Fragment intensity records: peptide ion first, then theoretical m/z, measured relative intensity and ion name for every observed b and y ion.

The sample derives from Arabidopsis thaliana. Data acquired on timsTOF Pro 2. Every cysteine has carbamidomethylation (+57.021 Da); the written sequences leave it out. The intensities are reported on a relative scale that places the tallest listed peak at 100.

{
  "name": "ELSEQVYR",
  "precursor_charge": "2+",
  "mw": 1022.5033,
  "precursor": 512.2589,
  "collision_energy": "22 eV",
  "mz_array": [338.182, 437.251, 565.309, 694.352, 781.384],
  "intensity_array": [93.8, 69.5, 100.0, 82.0, 83.6],
  "annotation": ["y2", "y3", "y4", "y5", "y6"]
}

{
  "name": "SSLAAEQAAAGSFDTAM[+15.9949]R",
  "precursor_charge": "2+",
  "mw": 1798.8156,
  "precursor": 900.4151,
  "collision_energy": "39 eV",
  "mz_array": [559.272, 609.266, 687.331, 756.334, 758.368, 829.405, 843.367, 900.388, 900.442, 971.425, 1042.462, 1044.496, 1113.499, 1191.564, 1241.558, 1370.600],
  "intensity_array": [45.7, 56.6, 78.6, 44.5, 67.6, 29.5, 33.0, 23.7, 5.2, 86.1, 100.0, 30.6, 29.5, 38.7, 73.4, 22.5],
  "annotation": ["b6", "y5", "b7", "y6", "b8", "b9", "y7", "y8", "b10", "y9", "y10", "b12", "y11", "b13", "y12", "y13"]
}

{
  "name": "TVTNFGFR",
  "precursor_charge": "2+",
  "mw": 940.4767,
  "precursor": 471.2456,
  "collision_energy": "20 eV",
  "mz_array": [379.209, 416.214, 526.277, 640.320, 741.368],
  "intensity_array": [72.3, 24.4, 21.5, 40.7, 100.0],
  "annotation": ["y3", "b4", "y4", "y5", "y6"]
}

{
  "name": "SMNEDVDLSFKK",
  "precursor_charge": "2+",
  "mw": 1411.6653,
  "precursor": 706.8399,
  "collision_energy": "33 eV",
  "mz_array": [509.308, 577.192, 622.392, 737.419, 836.488, 951.515, 1080.557, 1194.600],
  "intensity_array": [100.0, 30.7, 53.4, 49.2, 39.9, 30.2, 27.7, 31.5],
  "annotation": ["y4", "b5", "y5", "y6", "y7", "y8", "y9", "y10"]
}

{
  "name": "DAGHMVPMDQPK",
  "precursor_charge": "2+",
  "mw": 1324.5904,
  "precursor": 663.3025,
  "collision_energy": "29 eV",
  "mz_array": [244.166, 381.152, 611.261, 715.344, 814.413, 945.453, 1082.512],
  "intensity_array": [79.3, 76.0, 79.3, 52.9, 52.9, 100.0, 82.7],
  "annotation": ["y2", "b4", "b6", "y6", "y7", "y8", "y9"]
}

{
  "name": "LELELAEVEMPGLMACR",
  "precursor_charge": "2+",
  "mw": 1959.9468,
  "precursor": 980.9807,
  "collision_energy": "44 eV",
  "mz_array": [406.187, 485.261, 598.345, 650.311, 707.333, 798.424, 804.385, 897.493, 1064.469, 1157.576, 1163.537, 1292.580, 1363.617, 1476.701],
  "intensity_array": [54.1, 100.0, 18.7, 31.8, 28.8, 27.3, 65.7, 38.4, 58.1, 26.3, 27.8, 50.0, 15.7, 44.9],
  "annotation": ["y3", "b4", "b5", "y5", "y6", "b7", "y7", "b8", "y9", "b10", "y10", "y11", "y12", "y13"]
}

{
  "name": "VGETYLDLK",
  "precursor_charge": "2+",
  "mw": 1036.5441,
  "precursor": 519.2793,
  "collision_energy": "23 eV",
  "mz_array": [260.197, 286.140, 375.224, 488.308, 651.371, 752.419, 778.362, 881.461, 938.483],
  "intensity_array": [100.0, 44.2, 39.5, 63.7, 41.1, 45.8, 43.2, 49.5, 46.9],
  "annotation": ["y2", "b3", "y3", "y4", "y5", "y6", "b7", "y7", "y8"]
}

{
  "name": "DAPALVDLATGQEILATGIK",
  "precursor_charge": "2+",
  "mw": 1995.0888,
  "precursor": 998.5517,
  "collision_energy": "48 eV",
  "mz_array": [355.161, 418.266, 468.245, 489.303, 567.314, 602.387, 715.471, 795.425, 844.514, 866.462, 967.509, 1029.594, 1130.642, 1201.679, 1429.790],
  "intensity_array": [15.4, 79.4, 66.9, 97.1, 35.3, 83.8, 47.1, 28.7, 38.2, 42.7, 51.5, 33.8, 63.2, 100.0, 64.7],
  "annotation": ["b4", "y4", "b5", "y5", "b6", "y6", "y7", "b8", "y8", "b9", "b10", "y10", "y11", "y12", "y14"]
}

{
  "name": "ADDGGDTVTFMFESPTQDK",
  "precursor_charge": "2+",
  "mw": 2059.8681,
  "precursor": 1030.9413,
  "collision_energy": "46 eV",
  "mz_array": [262.140, 302.098, 359.120, 390.198, 416.141, 491.246, 531.168, 588.299, 632.216, 675.331, 731.284, 804.373, 832.332, 951.442, 979.400, 1082.482, 1110.441, 1229.551, 1257.509, 1330.598, 1386.552, 1429.667, 1473.584, 1530.714, 1645.741],
  "intensity_array": [23.1, 12.9, 16.6, 16.1, 15.8, 20.0, 30.7, 100.0, 56.5, 97.7, 84.4, 91.4, 30.1, 64.3, 26.7, 46.7, 40.6, 57.4, 9.3, 63.9, 20.5, 17.3, 6.9, 17.5, 11.9],
  "annotation": ["y2", "b3", "b4", "y3", "b5", "y4", "b6", "y5", "b7", "y6", "b8", "y7", "b9", "y8", "b10", "y9", "b11", "y10", "b12", "y11", "b13", "y12", "b14", "y13", "y14"]
}

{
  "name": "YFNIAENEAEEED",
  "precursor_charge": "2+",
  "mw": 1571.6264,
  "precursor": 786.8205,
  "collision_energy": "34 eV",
  "mz_array": [392.130, 425.182, 521.173, 538.266, 592.210, 609.303, 721.252, 738.346, 835.295, 852.389, 964.338, 981.431, 1035.375, 1052.468, 1181.511, 1310.554],
  "intensity_array": [25.7, 57.7, 100.0, 54.3, 14.9, 32.6, 37.7, 76.0, 24.6, 53.1, 50.3, 42.3, 18.3, 40.6, 14.3, 18.9],
  "annotation": ["y3", "b3", "y4", "b4", "y5", "b5", "y6", "b6", "y7", "b7", "y8", "b8", "y9", "b9", "b10", "b11"]
}